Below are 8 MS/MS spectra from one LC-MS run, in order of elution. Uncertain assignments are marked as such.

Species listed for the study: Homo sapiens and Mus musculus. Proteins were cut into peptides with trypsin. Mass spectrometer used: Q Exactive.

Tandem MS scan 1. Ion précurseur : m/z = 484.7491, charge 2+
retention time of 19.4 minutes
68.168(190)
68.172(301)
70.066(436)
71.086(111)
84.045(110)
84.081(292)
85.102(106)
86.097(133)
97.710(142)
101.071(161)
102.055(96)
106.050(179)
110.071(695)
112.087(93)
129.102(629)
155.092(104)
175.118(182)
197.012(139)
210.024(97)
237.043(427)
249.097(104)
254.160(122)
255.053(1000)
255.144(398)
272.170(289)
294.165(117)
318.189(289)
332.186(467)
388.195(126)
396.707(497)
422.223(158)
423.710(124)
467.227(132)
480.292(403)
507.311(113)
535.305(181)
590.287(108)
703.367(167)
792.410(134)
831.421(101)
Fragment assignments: [(106.05, "y1"), (294.17, "b2"), (422.22, "b3"), (535.31, "b4"), (332.19, "b5++"), (792.41, "b6"), (396.71, "b6++"), (388.20, "b6-NH3++"), (423.71, "b7-NH3++"), (507.31, "a4"), (84.05, "Imm-E-H2O"), (86.10, "Imm-L/I"), (101.07, "Imm-Q"), (102.06, "Imm-E"), (110.07, "Imm-H"), (112.09, "Imm-R-NH3")]
Best candidate: RHQLQEAS
How sure: good
Calculated monoisotopic mass: 967.4835 Da
Bond coverage: 6 of 7
Taxon: Homo sapiens

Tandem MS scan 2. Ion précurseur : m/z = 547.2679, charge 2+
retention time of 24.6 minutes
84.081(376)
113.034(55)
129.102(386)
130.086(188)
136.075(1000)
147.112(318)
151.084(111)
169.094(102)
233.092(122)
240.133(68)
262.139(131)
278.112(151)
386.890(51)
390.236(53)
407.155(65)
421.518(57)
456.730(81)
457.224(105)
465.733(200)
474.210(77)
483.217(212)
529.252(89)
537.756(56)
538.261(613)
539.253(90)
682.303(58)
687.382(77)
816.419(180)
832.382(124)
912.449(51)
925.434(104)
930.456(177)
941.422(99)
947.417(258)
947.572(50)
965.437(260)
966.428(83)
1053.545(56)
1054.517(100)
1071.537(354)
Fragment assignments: -
Best candidate: no confident match

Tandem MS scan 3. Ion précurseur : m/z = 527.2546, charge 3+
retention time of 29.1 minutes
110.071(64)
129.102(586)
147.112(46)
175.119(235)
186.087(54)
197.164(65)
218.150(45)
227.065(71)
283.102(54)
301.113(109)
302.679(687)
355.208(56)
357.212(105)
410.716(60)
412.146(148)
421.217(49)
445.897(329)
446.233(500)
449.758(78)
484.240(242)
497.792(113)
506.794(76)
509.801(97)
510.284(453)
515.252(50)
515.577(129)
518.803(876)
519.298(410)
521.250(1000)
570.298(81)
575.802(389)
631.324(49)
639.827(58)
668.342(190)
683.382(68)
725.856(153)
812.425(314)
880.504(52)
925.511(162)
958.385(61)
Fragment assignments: [(175.12, "y1"), (302.68, "y5++"), (410.72, "y7++"), (446.23, "y8++"), (510.28, "y9++"), (575.80, "y10++"), (639.83, "y11++"), (668.34, "y12++"), (445.90, "y12+++"), (725.86, "y13++"), (484.24, "y13+++"), (631.32, "y11-NH3++"), (227.07, "b2-H2O"), (412.15, "b4-H2O"), (958.39, "b9-H2O"), (521.25, "parent-H2O+++"), (186.09, "GQ internal"), (301.11, "N[Deamidated]GQ internal")]
Best candidate: EN[Deamidated]GQMKATDTATRR
How sure: firm
Calculated monoisotopic mass: 1578.7420 Da
Bond coverage: 9 of 13
Taxon: Homo sapiens

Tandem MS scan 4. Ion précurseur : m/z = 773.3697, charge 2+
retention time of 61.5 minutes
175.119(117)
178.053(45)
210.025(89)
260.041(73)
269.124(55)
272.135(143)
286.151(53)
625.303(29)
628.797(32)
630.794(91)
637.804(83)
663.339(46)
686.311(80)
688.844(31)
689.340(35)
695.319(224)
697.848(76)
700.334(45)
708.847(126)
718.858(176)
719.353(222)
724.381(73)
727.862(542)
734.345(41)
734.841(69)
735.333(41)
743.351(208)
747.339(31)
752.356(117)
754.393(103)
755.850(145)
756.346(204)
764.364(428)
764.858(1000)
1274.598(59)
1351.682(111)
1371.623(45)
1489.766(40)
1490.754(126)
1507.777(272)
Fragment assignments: -
Best candidate: not identified

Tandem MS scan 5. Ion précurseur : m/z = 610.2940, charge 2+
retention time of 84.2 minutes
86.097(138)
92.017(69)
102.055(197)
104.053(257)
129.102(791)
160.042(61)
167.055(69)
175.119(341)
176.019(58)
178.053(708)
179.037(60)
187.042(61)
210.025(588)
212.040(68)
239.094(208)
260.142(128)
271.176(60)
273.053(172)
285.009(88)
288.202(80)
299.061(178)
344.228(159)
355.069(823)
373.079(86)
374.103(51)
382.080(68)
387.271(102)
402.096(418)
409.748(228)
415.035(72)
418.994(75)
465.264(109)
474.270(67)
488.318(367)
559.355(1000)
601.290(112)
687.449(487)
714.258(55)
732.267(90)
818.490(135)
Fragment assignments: [(175.12, "y1"), (288.20, "y2"), (387.27, "y3"), (488.32, "y4"), (559.36, "y5"), (687.45, "y6"), (344.23, "y6++"), (818.49, "y7"), (409.75, "y7++"), (474.27, "y8++"), (273.05, "b2"), (402.10, "b3"), (732.27, "b6"), (271.18, "y2-NH3"), (465.26, "y8-H2O++"), (714.26, "b6-H2O"), (374.10, "a3"), (601.29, "parent-H2O++"), (260.14, "MK internal"), (86.10, "Imm-L/I"), (102.06, "Imm-E"), (104.05, "Imm-M")]
Best candidate: C[Pyro-carbamidomethyl]EEMKATVIR
How sure: fair

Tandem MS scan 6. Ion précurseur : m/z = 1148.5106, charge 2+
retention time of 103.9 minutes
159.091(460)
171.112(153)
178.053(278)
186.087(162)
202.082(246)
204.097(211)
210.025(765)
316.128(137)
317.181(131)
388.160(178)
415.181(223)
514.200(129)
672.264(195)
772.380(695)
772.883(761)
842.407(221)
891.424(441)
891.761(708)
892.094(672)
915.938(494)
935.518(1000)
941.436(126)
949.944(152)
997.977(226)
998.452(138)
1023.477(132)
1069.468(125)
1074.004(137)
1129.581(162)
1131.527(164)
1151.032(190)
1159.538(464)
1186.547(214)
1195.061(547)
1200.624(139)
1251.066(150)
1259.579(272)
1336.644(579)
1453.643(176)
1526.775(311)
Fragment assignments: [(204.10, "y2"), (317.18, "y3"), (1129.58, "y11"), (1200.62, "y12"), (1526.78, "y15"), (171.11, "b2"), (415.18, "b4"), (186.09, "y2-H2O"), (949.94, "y19-H3PO4++"), (672.26, "b7-H3PO4"), (1069.47, "b11-H3PO4"), (997.98, "b20-H3PO4++")]
Best candidate: AVEDMGS[Phospho]PQTAKEGPSSLNLQG
How sure: good
Calculated monoisotopic mass: 2295.0090 Da
Bond coverage: 7 of 21
Taxon: Mus musculus

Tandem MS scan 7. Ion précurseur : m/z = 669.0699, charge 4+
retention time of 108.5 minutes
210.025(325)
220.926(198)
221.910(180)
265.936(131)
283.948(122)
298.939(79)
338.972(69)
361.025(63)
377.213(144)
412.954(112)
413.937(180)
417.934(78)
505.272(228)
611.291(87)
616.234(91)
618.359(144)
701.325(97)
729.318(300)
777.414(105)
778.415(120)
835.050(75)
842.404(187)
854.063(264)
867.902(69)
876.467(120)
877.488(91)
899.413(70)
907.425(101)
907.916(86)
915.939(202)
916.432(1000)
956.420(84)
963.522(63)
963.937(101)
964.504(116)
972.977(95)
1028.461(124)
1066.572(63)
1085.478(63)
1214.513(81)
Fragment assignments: [(377.21, "y3"), (505.27, "y4"), (618.36, "y5"), (867.90, "y14++"), (916.43, "y15++"), (611.29, "y15+++"), (972.98, "y16++"), (835.05, "y20+++"), (854.06, "y21+++"), (729.32, "b6"), (842.40, "b7"), (899.41, "b15++"), (963.94, "b16++"), (1028.46, "b17++"), (907.43, "y15-H2O++"), (907.92, "y15-NH3++"), (701.33, "a6")]
Best candidate: LGYEEHIPGQTRDWN[Deamidated]EELQTTR
How sure: fair
Competing matches: LGYEEHIPGQ[Deamidated]TRDWNEELQTTR, speculative
The fragments leave the site open.

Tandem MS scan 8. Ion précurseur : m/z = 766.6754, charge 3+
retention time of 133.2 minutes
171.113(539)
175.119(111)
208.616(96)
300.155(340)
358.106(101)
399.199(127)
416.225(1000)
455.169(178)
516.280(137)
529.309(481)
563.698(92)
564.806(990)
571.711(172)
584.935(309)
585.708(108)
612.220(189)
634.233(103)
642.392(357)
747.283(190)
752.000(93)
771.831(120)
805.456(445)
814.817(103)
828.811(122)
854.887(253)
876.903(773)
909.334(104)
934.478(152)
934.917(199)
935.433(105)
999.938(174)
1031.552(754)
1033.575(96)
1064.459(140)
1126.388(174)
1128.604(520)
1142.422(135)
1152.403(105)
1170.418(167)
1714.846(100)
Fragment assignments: [(175.12, "y1"), (416.23, "y4"), (208.62, "y4++"), (529.31, "y5"), (642.39, "y6"), (805.46, "y7"), (1031.55, "y9"), (516.28, "y9++"), (1128.60, "y10"), (564.81, "y10++"), (771.83, "y13++"), (876.90, "y15++"), (999.94, "y17++"), (1064.46, "y18++"), (171.11, "b2"), (300.16, "b3"), (909.33, "b8"), (1170.42, "b10"), (399.20, "y4-NH3"), (1152.40, "b10-H2O"), (1142.42, "a10")]
Best candidate: GLEMDPIDC[Carbamidomethyl]TPPEYILPGSR + a calcium ion in place of two protons (+37.947 Da) (site open)
How sure: good